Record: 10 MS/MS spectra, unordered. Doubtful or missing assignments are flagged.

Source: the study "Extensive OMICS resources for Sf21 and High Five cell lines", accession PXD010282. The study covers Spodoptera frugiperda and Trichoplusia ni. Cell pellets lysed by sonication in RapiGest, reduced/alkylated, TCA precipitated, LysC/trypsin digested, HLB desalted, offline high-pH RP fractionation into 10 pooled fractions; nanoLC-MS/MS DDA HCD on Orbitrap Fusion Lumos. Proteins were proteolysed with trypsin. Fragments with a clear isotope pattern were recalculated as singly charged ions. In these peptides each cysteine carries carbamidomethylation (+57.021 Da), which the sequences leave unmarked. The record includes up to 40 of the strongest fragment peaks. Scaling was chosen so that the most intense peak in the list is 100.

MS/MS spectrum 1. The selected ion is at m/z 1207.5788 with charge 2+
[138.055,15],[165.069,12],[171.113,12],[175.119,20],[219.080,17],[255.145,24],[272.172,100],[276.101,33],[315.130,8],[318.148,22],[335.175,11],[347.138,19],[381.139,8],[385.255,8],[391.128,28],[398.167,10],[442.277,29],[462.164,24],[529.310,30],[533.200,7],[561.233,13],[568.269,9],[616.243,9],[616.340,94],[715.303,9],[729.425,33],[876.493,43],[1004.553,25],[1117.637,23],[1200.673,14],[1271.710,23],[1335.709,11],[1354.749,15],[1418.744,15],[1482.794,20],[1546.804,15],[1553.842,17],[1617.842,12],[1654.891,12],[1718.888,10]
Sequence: VAM[+15.9949]QDATAQM[+31.9898]AMLQFISSGLPR [65%] or VAM[+15.9949]QDATAQMAM[+31.9898]LQFISSGLPR [25%]
The doubt is over which residue is modified.
Marked peaks, taking the likeliest candidate:
[138.055,15] (unassigned),[165.069,12] (unassigned),[171.113,12] (b2),[175.119,20] (y1),[219.080,17] (int AM[+15.9949]),[255.145,24] (y2-NH3),[272.172,100] (y2),[276.101,33] (int M[+15.9949]Q),[315.130,8] (int QDA),[318.148,22] (b3),[335.175,11] (unassigned),[347.138,19] (int AM[+15.9949]Q),[381.139,8] (unassigned),[385.255,8] (y3),[391.128,28] (int M[+15.9949]QD),[398.167,10] (unassigned),[442.277,29] (y4),[462.164,24] (int AM[+15.9949]QD),[529.310,30] (y5),[533.200,7] (unassigned),[561.233,13] (b5),[568.269,9] (b6-CH4SO),[616.243,9] (unassigned),[616.340,94] (y6),[715.303,9] (b7-H2O),[729.425,33] (y7),[876.493,43] (y8),[1004.553,25] (y9),[1117.637,23] (y10),[1200.673,14] (unassigned),[1271.710,23] (unassigned),[1335.709,11] (unassigned),[1354.749,15] (unassigned),[1418.744,15] (unassigned),[1482.794,20] (unassigned),[1546.804,15] (unassigned),[1553.842,17] (unassigned),[1617.842,12] (unassigned),[1654.891,12] (unassigned),[1718.888,10] (unassigned)

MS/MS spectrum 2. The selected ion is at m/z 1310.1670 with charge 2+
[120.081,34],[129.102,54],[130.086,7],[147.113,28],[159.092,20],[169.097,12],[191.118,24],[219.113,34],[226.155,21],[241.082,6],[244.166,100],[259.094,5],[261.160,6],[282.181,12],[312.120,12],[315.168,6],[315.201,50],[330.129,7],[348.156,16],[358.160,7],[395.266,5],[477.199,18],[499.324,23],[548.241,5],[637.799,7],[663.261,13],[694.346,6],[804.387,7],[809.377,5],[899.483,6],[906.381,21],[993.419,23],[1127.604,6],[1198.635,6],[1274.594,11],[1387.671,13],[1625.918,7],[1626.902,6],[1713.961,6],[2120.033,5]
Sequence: AFEEADKN[+0.9840]SPAIIFIDELDAIAPK picked at isotope +1 [90%]
Marked peaks:
[120.081,34] (imm. F),[129.102,54] (y1-H2O),[130.086,7] (y1-NH3),[147.113,28] (y1),[159.092,20] (unassigned),[169.097,12] (int PA),[191.118,24] (a2),[219.113,34] (b2),[226.155,21] (y2-H2O),[241.082,6] (int EE-H2O),[244.166,100] (y2),[259.094,5] (int EE),[261.160,6] (int IF),[282.181,12] (int PAI),[312.120,12] (int EEA-H2O),[315.168,6] (int ADK),[315.201,50] (y3),[330.129,7] (int EEA),[348.156,16] (b3),[358.160,7] (int IDE),[395.266,5] (int PAII),[477.199,18] (b4),[499.324,23] (y5),[548.241,5] (b5),[637.799,7] (b12++),[663.261,13] (b6),[694.346,6] (b13++),[804.387,7] (unassigned),[809.377,5] (unassigned),[899.483,6] (unassigned),[906.381,21] (b8),[993.419,23] (b9),[1127.604,6] (unassigned),[1198.635,6] (unassigned),[1274.594,11] (b12),[1387.671,13] (b13),[1625.918,7] (y15),[1626.902,6] (unassigned),[1713.961,6] (unassigned),[2120.033,5] (b19)

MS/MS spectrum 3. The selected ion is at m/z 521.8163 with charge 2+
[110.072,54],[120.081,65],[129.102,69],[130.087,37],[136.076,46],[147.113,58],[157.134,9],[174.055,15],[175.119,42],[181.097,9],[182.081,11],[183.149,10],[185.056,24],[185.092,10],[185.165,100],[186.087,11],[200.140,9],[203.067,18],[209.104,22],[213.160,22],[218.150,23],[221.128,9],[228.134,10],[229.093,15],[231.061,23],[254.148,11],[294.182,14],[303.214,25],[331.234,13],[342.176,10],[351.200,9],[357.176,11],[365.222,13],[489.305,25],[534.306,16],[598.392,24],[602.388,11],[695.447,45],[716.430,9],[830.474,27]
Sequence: LVNNLGTIAK [99%]
Marked peaks:
[110.072,54] (unassigned),[120.081,65] (unassigned),[129.102,69] (y1-H2O),[130.087,37] (y1-NH3),[136.076,46] (unassigned),[147.113,58] (y1),[157.134,9] (unassigned),[174.055,15] (unassigned),[175.119,42] (unassigned),[181.097,9] (unassigned),[182.081,11] (unassigned),[183.149,10] (unassigned),[185.056,24] (unassigned),[185.092,10] (unassigned),[185.165,100] (a2),[186.087,11] (unassigned),[200.140,9] (y2-H2O),[203.067,18] (unassigned),[209.104,22] (unassigned),[213.160,22] (b2),[218.150,23] (y2),[221.128,9] (unassigned),[228.134,10] (unassigned),[229.093,15] (unassigned),[231.061,23] (unassigned),[254.148,11] (unassigned),[294.182,14] (unassigned),[303.214,25] (unassigned),[331.234,13] (y3),[342.176,10] (int NNL),[351.200,9] (unassigned),[357.176,11] (unassigned),[365.222,13] (unassigned),[489.305,25] (y5),[534.306,16] (unassigned),[598.392,24] (unassigned),[602.388,11] (y6),[695.447,45] (unassigned),[716.430,9] (y7),[830.474,27] (y8)

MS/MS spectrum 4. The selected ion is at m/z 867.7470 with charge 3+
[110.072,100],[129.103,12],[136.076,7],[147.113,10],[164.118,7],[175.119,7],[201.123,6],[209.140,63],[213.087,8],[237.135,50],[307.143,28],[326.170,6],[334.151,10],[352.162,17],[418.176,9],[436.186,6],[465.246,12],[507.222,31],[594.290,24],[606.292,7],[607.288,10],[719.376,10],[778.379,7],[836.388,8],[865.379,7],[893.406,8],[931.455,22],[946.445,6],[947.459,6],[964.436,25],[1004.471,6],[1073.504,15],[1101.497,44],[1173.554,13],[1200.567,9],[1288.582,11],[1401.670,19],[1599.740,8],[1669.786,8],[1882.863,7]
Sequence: HVDIEPSN[+0.9840]AHVLDGNAPDLVAECK [98%]
Marked peaks:
[110.072,100] (imm. H),[129.103,12] (y1-H2O),[136.076,7] (unassigned),[147.113,10] (y1),[164.118,7] (unassigned),[175.119,7] (unassigned),[201.123,6] (unassigned),[209.140,63] (a2),[213.087,8] (int PD),[237.135,50] (b2),[307.143,28] (y2),[326.170,6] (int PDL),[334.151,10] (b3-H2O),[352.162,17] (b3),[418.176,9] (y3-H2O),[436.186,6] (y3),[465.246,12] (b4),[507.222,31] (y4),[594.290,24] (b5),[606.292,7] (y5),[607.288,10] (int PSN[+0.9840]AHV),[719.376,10] (y6),[778.379,7] (b7),[836.388,8] (unassigned),[865.379,7] (unassigned),[893.406,8] (b8),[931.455,22] (y8),[946.445,6] (unassigned),[947.459,6] (unassigned),[964.436,25] (b9),[1004.471,6] (y19++),[1073.504,15] (a10),[1101.497,44] (b10),[1173.554,13] (y11),[1200.567,9] (b11),[1288.582,11] (y12),[1401.670,19] (y13),[1599.740,8] (b15),[1669.786,8] (unassigned),[1882.863,7] (b18)

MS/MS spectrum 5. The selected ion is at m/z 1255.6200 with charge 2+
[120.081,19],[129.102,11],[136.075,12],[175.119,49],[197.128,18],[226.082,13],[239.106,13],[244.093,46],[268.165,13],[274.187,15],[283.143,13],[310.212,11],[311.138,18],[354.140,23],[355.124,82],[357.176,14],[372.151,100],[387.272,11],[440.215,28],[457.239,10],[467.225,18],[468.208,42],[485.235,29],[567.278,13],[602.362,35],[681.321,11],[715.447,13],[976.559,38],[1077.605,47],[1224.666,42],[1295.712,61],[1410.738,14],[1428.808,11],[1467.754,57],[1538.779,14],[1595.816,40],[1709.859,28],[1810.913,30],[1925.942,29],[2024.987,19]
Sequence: QDQIVDTNGAGDAFTGGFISQIVR picked at isotope +1 [99%]
Marked peaks:
[120.081,19] (imm. F),[129.102,11] (unassigned),[136.075,12] (unassigned),[175.119,49] (y1),[197.128,18] (unassigned),[226.082,13] (b2-H2O),[239.106,13] (unassigned),[244.093,46] (b2),[268.165,13] (unassigned),[274.187,15] (y2),[283.143,13] (unassigned),[310.212,11] (unassigned),[311.138,18] (unassigned),[354.140,23] (b3-H2O),[355.124,82] (b3-NH3),[357.176,14] (int DQI),[372.151,100] (b3),[387.272,11] (y3),[440.215,28] (unassigned),[457.239,10] (a4),[467.225,18] (b4-H2O),[468.208,42] (b4-NH3),[485.235,29] (b4),[567.278,13] (b5-NH3),[602.362,35] (y5),[681.321,11] (b6-H2O),[715.447,13] (y6),[976.559,38] (y9),[1077.605,47] (y10),[1224.666,42] (y11),[1295.712,61] (y12),[1410.738,14] (y13),[1428.808,11] (unassigned),[1467.754,57] (y14),[1538.779,14] (unassigned),[1595.816,40] (y16),[1709.859,28] (y17),[1810.913,30] (y18),[1925.942,29] (y19),[2024.987,19] (y20)

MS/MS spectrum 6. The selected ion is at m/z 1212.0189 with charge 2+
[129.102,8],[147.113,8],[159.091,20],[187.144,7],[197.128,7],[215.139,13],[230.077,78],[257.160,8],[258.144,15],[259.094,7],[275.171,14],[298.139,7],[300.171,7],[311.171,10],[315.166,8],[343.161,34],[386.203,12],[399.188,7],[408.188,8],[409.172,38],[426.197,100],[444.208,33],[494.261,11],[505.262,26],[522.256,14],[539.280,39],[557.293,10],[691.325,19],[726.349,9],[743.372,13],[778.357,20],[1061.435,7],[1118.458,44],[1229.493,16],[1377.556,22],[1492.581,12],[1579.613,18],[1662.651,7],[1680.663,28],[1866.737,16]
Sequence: DNLTLWTSDMQGD[-18.0106]GESGETEQK [85%] or other [15%]
Marked peaks:
[129.102,8] (y1-H2O),[147.113,8] (y1),[159.091,20] (imm. W),[187.144,7] (int LT-CO),[197.128,7] (int LT-H2O),[215.139,13] (int LT),[230.077,78] (b2),[257.160,8] (y2-H2O),[258.144,15] (y2-NH3),[259.094,7] (unassigned),[275.171,14] (y2),[298.139,7] (unassigned),[300.171,7] (int LW),[311.171,10] (unassigned),[315.166,8] (a3),[343.161,34] (b3),[386.203,12] (y3-H2O),[399.188,7] (unassigned),[408.188,8] (unassigned),[409.172,38] (unassigned),[426.197,100] (b4-H2O),[444.208,33] (b4),[494.261,11] (unassigned),[505.262,26] (y4),[522.256,14] (unassigned),[539.280,39] (b5-H2O),[557.293,10] (b5),[691.325,19] (y6),[726.349,9] (b6-NH3),[743.372,13] (b6),[778.357,20] (y7),[1061.435,7] (y10),[1118.458,44] (y11),[1229.493,16] (y12-NH3),[1377.556,22] (y13),[1492.581,12] (y14),[1579.613,18] (y15),[1662.651,7] (y16-H2O),[1680.663,28] (y16),[1866.737,16] (y17)

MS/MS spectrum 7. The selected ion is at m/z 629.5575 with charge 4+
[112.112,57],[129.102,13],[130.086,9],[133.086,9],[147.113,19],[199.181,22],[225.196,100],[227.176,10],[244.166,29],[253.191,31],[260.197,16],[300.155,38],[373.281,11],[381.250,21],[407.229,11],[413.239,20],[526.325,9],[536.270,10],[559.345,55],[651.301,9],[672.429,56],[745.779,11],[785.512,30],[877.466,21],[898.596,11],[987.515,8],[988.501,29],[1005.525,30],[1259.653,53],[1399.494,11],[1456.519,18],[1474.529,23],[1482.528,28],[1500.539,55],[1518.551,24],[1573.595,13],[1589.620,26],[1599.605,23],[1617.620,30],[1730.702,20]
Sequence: ASTAQDDATGDGTTSTVLLIGELLK plus a calcium ion in place of two protons (+37.947 Da), site not determined [40%] or other [60%]
Marked peaks:
[112.112,57] (unassigned),[129.102,13] (y1-H2O),[130.086,9] (y1-NH3),[133.086,9] (unassigned),[147.113,19] (y1),[199.181,22] (unassigned),[225.196,100] (unassigned),[227.176,10] (unassigned),[244.166,29] (unassigned),[253.191,31] (unassigned),[260.197,16] (y2),[300.155,38] (int IGE),[373.281,11] (y3),[381.250,21] (unassigned),[407.229,11] (unassigned),[413.239,20] (int LIGE),[526.325,9] (unassigned),[536.270,10] (unassigned),[559.345,55] (y5),[651.301,9] (unassigned),[672.429,56] (y6),[745.779,11] (unassigned),[785.512,30] (y7),[877.466,21] (unassigned),[898.596,11] (y8),[987.515,8] (unassigned),[988.501,29] (unassigned),[1005.525,30] (unassigned),[1259.653,53] (unassigned),[1399.494,11] (b15-H2O),[1456.519,18] (unassigned),[1474.529,23] (unassigned),[1482.528,28] (unassigned),[1500.539,55] (b16-H2O),[1518.551,24] (b16),[1573.595,13] (unassigned),[1589.620,26] (a17),[1599.605,23] (b17-H2O),[1617.620,30] (b17),[1730.702,20] (b18)

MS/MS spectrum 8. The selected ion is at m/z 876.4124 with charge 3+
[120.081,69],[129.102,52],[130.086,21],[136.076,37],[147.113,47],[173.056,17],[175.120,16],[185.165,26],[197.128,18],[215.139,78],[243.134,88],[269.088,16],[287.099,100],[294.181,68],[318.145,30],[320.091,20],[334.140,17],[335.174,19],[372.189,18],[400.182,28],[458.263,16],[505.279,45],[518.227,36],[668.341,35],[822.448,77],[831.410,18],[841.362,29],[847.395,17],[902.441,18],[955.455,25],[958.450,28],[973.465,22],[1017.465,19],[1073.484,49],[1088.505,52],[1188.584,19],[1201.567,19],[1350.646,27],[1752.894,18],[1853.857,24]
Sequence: IEIGM[+15.9949]DVAASEFFKN[+0.9840]GTYDLDFK [90%]
Marked peaks:
[120.081,69] (imm. F),[129.102,52] (y1-H2O),[130.086,21] (y1-NH3),[136.076,37] (imm. Y),[147.113,47] (y1),[173.056,17] (unassigned),[175.120,16] (unassigned),[185.165,26] (unassigned),[197.128,18] (unassigned),[215.139,78] (a2),[243.134,88] (b2),[269.088,16] (unassigned),[287.099,100] (unassigned),[294.181,68] (y2),[318.145,30] (unassigned),[320.091,20] (int GM[+15.9949]D),[334.140,17] (unassigned),[335.174,19] (unassigned),[372.189,18] (unassigned),[400.182,28] (unassigned),[458.263,16] (unassigned),[505.279,45] (unassigned),[518.227,36] (unassigned),[668.341,35] (unassigned),[822.448,77] (unassigned),[831.410,18] (unassigned),[841.362,29] (unassigned),[847.395,17] (y14-H2O++),[902.441,18] (unassigned),[955.455,25] (unassigned),[958.450,28] (y8),[973.465,22] (unassigned),[1017.465,19] (unassigned),[1073.484,49] (y9),[1088.505,52] (unassigned),[1188.584,19] (unassigned),[1201.567,19] (y10),[1350.646,27] (unassigned),[1752.894,18] (unassigned),[1853.857,24] (y16)

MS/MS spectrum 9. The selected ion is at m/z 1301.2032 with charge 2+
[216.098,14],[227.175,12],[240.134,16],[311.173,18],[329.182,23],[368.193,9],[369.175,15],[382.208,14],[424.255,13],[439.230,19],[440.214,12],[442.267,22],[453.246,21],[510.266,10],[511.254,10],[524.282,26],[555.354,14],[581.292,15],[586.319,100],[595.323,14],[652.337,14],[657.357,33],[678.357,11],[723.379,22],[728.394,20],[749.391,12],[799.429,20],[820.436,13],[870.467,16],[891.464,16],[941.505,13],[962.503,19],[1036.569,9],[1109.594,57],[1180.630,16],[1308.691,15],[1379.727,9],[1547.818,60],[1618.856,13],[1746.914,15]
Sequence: LITNIGSGVGAAPAAGAAPAAAAAAPAAEAK [99%]
Marked peaks:
[216.098,14] (int TN),[227.175,12] (b2),[240.134,16] (int AAP),[311.173,18] (int AAPA),[329.182,23] (y3-H2O),[368.193,9] (int PAAGA),[369.175,15] (int PAAE),[382.208,14] (int PAAAA),[424.255,13] (b4-H2O),[439.230,19] (int PAAGAA),[440.214,12] (int PAAEA),[442.267,22] (b4),[453.246,21] (int PAAAAA),[510.266,10] (unassigned),[511.254,10] (unassigned),[524.282,26] (unassigned),[555.354,14] (b5),[581.292,15] (unassigned),[586.319,100] (y6),[595.323,14] (unassigned),[652.337,14] (unassigned),[657.357,33] (y7),[678.357,11] (unassigned),[723.379,22] (unassigned),[728.394,20] (y8),[749.391,12] (unassigned),[799.429,20] (y9),[820.436,13] (unassigned),[870.467,16] (y10),[891.464,16] (unassigned),[941.505,13] (y11),[962.503,19] (unassigned),[1036.569,9] (b12-H2O),[1109.594,57] (y13),[1180.630,16] (y14),[1308.691,15] (y16),[1379.727,9] (y17),[1547.818,60] (y19),[1618.856,13] (y20),[1746.914,15] (y22)

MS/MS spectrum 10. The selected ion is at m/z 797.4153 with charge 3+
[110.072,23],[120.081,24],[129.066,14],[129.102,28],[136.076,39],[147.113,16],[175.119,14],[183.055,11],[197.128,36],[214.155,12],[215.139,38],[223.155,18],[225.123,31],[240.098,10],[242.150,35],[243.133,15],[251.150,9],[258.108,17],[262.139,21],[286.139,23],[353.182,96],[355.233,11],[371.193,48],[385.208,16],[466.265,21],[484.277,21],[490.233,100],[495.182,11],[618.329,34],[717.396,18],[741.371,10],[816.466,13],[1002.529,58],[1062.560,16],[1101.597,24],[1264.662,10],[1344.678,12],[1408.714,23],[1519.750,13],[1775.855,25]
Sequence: ELQLLQEQGSYVGEVVKPMDK [99%]
Marked peaks:
[110.072,23] (unassigned),[120.081,24] (unassigned),[129.066,14] (unassigned),[129.102,28] (y1-H2O),[136.076,39] (imm. Y),[147.113,16] (y1),[175.119,14] (unassigned),[183.055,11] (unassigned),[197.128,36] (unassigned),[214.155,12] (int LQ-CO),[215.139,38] (a2),[223.155,18] (unassigned),[225.123,31] (b2-H2O),[240.098,10] (int QE-H2O),[242.150,35] (int LQ),[243.133,15] (b2),[251.150,9] (unassigned),[258.108,17] (int QE),[262.139,21] (y2),[286.139,23] (int VGE),[353.182,96] (b3-H2O),[355.233,11] (int LQL),[371.193,48] (b3),[385.208,16] (int VGEV),[466.265,21] (b4-H2O),[484.277,21] (b4),[490.233,100] (y4),[495.182,11] (unassigned),[618.329,34] (y5),[717.396,18] (y6),[741.371,10] (unassigned),[816.466,13] (y7),[1002.529,58] (y9),[1062.560,16] (unassigned),[1101.597,24] (y10),[1264.662,10] (y11),[1344.678,12] (unassigned),[1408.714,23] (y13),[1519.750,13] (y14-NH3),[1775.855,25] (y16-H2O)